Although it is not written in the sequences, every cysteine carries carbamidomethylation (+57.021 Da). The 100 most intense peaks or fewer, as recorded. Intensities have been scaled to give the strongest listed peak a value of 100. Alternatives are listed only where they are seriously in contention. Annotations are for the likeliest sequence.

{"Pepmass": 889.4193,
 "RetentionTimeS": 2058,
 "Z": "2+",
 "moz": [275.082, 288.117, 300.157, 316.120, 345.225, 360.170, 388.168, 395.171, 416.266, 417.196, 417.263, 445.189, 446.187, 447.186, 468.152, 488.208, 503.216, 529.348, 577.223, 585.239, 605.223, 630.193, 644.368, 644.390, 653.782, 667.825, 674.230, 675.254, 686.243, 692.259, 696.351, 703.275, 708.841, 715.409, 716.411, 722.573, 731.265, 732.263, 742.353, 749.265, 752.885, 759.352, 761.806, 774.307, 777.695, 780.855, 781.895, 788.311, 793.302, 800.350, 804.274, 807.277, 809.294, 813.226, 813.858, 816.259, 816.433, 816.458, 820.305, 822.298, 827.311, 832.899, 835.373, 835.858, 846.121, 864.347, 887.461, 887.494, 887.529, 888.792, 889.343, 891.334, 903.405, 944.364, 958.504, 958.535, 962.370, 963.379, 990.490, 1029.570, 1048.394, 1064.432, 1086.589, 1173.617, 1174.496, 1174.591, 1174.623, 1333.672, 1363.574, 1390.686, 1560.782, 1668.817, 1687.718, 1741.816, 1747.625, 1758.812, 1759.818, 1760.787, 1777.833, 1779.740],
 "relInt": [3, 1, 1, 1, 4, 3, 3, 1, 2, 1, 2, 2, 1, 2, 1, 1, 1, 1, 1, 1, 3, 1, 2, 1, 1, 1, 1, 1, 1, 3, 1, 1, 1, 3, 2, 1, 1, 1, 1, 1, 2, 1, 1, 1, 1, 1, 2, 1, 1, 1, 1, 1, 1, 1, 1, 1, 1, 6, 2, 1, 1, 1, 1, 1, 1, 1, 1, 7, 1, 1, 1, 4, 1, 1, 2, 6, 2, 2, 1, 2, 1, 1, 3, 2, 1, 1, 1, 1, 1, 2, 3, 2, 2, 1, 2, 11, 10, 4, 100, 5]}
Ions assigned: y3 345.23, y4 416.27, y5 529.35, y6 644.37, y7 715.41, y8 816.46, y9 887.49, y10 958.54, y11 1029.57, y12 1086.59, y13 1173.62, y14 1333.67, y15 1390.69, y17 1560.78, b3 275.08, b4 388.17, b5 445.19, b6 605.22, b7 692.26, b8 749.27, b9 820.31, b10 891.33, b11 962.37, b7-H2O 674.23, b8-H2O 731.27, b11-H2O 944.36, a4 360.17, a6 577.22, precursor 1777.83, int TAD 288.12, int ADL 300.16, y7 13C 716.41, b11 13C 963.38, y13 13C 1174.62
Call: CGGLGCSGAAATADLALGR [near certain]
Modified residues: only the fixed ones; Precursor mass error: -0.4 ppm; Intensity explained: 69%; Bonds covered: 15 of 18; Source protein: Laminin subunit beta-2 (Lamb2, Q61292); Protein positions: 1438-1456; Taxon: Mus musculus; Observed mass: 1776.824 Da

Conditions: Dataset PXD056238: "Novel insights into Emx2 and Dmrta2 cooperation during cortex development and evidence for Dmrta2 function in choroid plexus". The sample comes from Mus musculus. The peptides come from proteins digested with trypsin. The instrument was timsTOF Pro.